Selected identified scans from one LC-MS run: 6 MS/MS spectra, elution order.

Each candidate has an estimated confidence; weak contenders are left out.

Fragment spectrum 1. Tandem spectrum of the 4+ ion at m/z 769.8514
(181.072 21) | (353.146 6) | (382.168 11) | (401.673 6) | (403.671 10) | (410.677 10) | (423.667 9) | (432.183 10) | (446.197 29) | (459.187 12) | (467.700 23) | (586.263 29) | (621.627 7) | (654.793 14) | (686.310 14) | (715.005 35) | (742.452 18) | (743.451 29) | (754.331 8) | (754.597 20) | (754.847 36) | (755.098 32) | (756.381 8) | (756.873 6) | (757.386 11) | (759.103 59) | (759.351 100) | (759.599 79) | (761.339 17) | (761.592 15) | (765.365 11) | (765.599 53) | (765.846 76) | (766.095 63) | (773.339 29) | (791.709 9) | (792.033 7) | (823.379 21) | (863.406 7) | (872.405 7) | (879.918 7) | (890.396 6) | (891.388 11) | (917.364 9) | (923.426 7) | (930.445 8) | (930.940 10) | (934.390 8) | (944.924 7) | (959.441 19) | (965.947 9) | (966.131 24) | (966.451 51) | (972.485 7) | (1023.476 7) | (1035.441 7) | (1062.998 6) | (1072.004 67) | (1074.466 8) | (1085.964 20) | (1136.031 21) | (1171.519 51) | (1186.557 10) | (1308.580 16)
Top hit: [+43.0058]-HGAVC[+57.0215]HTGAPDATLHTVHPDSVSSSYSSR, firm
Protein match: Protein transport protein Sec16A (SEC16A, O15027); Order taken from the database: G2-A3, C5-H6, D11-A12, T16-V17, S24-R29
Peak labels:
686.310 → y6
773.339 → y7
872.405 → y8
959.441 → y9
1074.466 → y10
1171.519 → y11
586.263 → y11 2+
1308.580 → y12
654.793 → y12 2+
754.847 → y14 2+
823.379 → y15 2+
879.918 → y16 2+
930.445 → y17 2+
1023.476 → y19 2+
1072.004 → y20 2+
715.005 → y20 3+
1136.031 → y22 2+
1186.557 → y23 2+
890.396 → y25 3+
923.426 → y26 3+
181.072 → b1
353.146 → b6 2+
403.671 → b7 2+
432.183 → b8 2+
934.390 → b9
467.700 → b9 2+
1062.998 → y20-H2O 2+
765.599 → prec-NH3 4+
765.846 → prec-NH3 4+ M+1
766.095 → prec-NH3 4+ M+2
930.940 → y17 2+ M+1

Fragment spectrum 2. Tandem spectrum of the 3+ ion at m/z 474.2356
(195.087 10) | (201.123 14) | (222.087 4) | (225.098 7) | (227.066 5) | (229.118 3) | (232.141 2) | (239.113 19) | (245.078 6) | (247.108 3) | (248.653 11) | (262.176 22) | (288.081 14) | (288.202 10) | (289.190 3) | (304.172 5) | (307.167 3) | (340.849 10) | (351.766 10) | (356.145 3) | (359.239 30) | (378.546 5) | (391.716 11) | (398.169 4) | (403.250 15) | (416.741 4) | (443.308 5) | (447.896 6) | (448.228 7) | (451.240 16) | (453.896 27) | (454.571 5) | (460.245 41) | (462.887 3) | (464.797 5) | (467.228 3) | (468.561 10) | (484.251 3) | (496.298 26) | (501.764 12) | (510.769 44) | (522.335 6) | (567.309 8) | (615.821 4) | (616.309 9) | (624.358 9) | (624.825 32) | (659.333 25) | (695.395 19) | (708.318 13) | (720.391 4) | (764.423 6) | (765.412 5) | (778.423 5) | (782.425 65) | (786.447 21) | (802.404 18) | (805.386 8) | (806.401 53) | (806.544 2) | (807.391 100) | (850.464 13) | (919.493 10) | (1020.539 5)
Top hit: [+43.0058]-EDITHSAQHALR, firm
Protein match: Spermatid perinuclear RNA-binding protein (STRBP, Q96SI9); Order taken from the database: L11-R12
Peak labels:
288.202 → y2
359.239 → y3
496.298 → y4
248.653 → y4 2+
624.358 → y5
695.395 → y6
782.425 → y7
391.716 → y7 2+
919.493 → y8
460.245 → y8 2+
1020.539 → y9
510.769 → y9 2+
340.849 → y9 3+
567.309 → y10 2+
378.546 → y10 3+
624.825 → y11 2+
288.081 → b2
304.172 → y5-NH3 2+
451.240 → y8-H2O 2+
501.764 → y9-H2O 2+
615.821 → y11-H2O 2+
616.309 → y11-NH3 2+
468.561 → prec-NH3 3+
201.123 → internal DI-CO
225.098 → internal HS
229.118 → internal DI
239.113 → internal TH

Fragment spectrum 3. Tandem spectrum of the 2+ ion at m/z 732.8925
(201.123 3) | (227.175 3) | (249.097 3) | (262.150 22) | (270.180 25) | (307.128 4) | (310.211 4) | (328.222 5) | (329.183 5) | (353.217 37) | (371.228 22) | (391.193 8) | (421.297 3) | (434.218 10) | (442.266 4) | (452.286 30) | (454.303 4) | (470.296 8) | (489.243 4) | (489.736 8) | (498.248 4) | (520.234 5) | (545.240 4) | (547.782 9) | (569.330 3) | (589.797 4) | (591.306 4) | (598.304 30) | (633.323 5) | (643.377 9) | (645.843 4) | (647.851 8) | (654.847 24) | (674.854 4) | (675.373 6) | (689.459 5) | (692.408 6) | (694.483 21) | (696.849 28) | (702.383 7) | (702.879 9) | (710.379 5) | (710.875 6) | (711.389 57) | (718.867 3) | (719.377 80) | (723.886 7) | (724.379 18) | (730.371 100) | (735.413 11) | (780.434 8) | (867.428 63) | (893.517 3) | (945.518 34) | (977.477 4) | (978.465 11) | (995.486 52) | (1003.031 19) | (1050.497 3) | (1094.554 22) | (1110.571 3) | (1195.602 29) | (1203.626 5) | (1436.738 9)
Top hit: [+43.0058]-LLTVQHPLEESR, firm
Protein match: SCY1-like protein 2 (SCYL2, Q6P3W7); Order taken from the database: S11-R12
Peak labels:
262.150 → y2
391.193 → y3
520.234 → y4
633.323 → y5
730.371 → y6
867.428 → y7
434.218 → y7 2+
995.486 → y8
498.248 → y8 2+
1094.554 → y9
547.782 → y9 2+
1195.602 → y10
598.304 → y10 2+
654.847 → y11 2+
270.180 → b2
371.228 → b3
470.296 → b4
735.413 → b6
1203.626 → b10
977.477 → y8-H2O
978.465 → y8-NH3
489.243 → y8-H2O 2+
489.736 → y8-NH3 2+
589.797 → y10-NH3 2+
353.217 → b3-H2O
452.286 → b4-H2O
723.886 → prec-H2O 2+
724.379 → prec-NH3 2+
201.123 → internal TV
329.183 → internal TVQ
442.266 → internal LTVQ

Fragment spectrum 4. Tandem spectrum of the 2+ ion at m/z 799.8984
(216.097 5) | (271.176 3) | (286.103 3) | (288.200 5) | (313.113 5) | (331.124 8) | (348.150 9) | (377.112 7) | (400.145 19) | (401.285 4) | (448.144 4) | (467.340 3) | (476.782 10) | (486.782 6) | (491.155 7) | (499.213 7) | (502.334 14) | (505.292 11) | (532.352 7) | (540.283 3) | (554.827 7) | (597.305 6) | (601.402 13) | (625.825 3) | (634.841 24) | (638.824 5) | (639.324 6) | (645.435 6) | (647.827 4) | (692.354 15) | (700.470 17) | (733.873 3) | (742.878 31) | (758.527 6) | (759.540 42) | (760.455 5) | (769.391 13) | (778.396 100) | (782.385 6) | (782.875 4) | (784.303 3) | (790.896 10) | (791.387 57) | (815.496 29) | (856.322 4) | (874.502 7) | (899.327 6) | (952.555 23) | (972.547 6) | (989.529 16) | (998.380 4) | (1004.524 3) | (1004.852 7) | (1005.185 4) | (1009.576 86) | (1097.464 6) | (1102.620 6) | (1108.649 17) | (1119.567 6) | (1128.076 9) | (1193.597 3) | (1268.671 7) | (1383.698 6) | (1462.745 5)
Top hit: [+43.0058]-ATDC[+57.0215]VGHDVVTLLR, firm
Protein match: Hexokinase-1 (HK1, P19367); Order taken from the database: L13-R14
Peak labels:
288.200 → y2
401.285 → y3
502.334 → y4
601.402 → y5
700.470 → y6
815.496 → y7
952.555 → y8
476.782 → y8 2+
1009.576 → y9
505.292 → y9 2+
1108.649 → y10
554.827 → y10 2+
1268.671 → y11
634.841 → y11 2+
1383.698 → y12
692.354 → y12 2+
742.878 → y13 2+
216.097 → b2
331.124 → b3
491.155 → b4
784.303 → b7
899.327 → b8
1097.464 → b10
271.176 → y2-NH3
733.873 → y13-H2O 2+
313.113 → b3-H2O
790.896 → prec-H2O 2+
791.387 → prec-NH3 2+
377.112 → internal TDC[+57.0215]

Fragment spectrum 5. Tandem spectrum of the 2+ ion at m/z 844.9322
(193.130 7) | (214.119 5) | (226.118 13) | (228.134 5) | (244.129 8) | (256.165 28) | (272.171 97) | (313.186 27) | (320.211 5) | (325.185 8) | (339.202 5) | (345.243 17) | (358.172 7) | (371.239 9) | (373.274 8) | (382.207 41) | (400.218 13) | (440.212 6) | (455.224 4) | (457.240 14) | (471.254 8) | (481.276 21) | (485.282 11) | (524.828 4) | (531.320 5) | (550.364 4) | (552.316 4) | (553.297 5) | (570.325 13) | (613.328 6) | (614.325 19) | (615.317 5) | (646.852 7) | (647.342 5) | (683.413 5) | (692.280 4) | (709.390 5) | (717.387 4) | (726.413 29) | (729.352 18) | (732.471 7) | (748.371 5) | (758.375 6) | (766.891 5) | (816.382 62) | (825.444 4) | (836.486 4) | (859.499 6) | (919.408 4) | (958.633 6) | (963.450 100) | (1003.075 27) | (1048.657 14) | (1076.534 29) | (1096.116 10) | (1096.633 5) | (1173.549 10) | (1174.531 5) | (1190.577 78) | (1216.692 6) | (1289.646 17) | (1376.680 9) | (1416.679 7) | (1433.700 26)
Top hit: [+43.0058]-LVGSVNLFSDENVPR, firm
Protein match: Myb-binding protein 1A (MYBBP1A, Q9BQG0); Order taken from the database: P14-R15
Peak labels:
272.171 → y2
371.239 → y3
485.282 → y4
614.325 → y5
729.352 → y6
816.382 → y7
963.450 → y8
1076.534 → y9
1190.577 → y10
1289.646 → y11
1376.680 → y12
1433.700 → y13
766.891 → y14 2+
256.165 → b2
313.186 → b3
400.218 → b4
613.328 → b6
726.413 → b7
1173.549 → y10-NH3
1416.679 → y13-NH3
758.375 → y14-NH3 2+
382.207 → b4-H2O
481.276 → b5-H2O
709.390 → b7-NH3
214.119 → internal VN
226.118 → internal VGS-H2O
228.134 → internal NL
244.129 → internal VGS
358.172 → internal GSVN
440.212 → internal ENVP

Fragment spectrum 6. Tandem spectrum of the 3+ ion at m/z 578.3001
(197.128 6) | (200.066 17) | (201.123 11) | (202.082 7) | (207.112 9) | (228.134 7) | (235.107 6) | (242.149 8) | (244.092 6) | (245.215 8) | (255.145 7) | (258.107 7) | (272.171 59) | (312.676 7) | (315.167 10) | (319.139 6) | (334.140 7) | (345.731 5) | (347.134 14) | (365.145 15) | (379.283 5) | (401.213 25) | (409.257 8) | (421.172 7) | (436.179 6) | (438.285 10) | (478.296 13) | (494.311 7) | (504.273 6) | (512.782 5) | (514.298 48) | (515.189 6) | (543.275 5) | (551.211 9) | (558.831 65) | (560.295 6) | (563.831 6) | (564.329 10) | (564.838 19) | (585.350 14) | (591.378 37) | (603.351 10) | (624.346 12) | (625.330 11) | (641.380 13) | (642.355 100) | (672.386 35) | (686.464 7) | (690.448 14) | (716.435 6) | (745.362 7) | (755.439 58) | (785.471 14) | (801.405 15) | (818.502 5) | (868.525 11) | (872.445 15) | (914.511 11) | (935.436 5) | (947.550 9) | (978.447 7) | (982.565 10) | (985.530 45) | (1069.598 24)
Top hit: [+43.0058]-SSFADISNLLQIEPR, firm
Protein match: Mitochondrial import receptor subunit TOM34 (TOMM34, Q15785); Order taken from the database: S1-F3, P14-R15
Peak labels:
272.171 → y2
401.213 → y3
514.298 → y4
642.355 → y5
755.439 → y6
868.525 → y7
982.565 → y8
1069.598 → y9
365.145 → b3
436.179 → b4
551.211 → b5
978.447 → b9
255.145 → y2-NH3
624.346 → y5-H2O
625.330 → y5-NH3
312.676 → y5-H2O 2+
200.066 → b2-H2O
347.134 → b3-H2O
201.123 → internal IS
202.082 → internal SN
207.112 → internal SF-CO
228.134 → internal NL
235.107 → internal SF
242.149 → internal LQ
315.167 → internal ISN
334.140 → internal FAD
421.172 → internal SFAD

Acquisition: organism=Homo sapiens. Recorded for this sample: strain: BT-474; material: cultured breast cancer cells; extract: full proteome, hydrophilic strong anion exchange fractionation; fraction: 9. The sample was digested using trypsin. MS/MS fragmentation: HCD.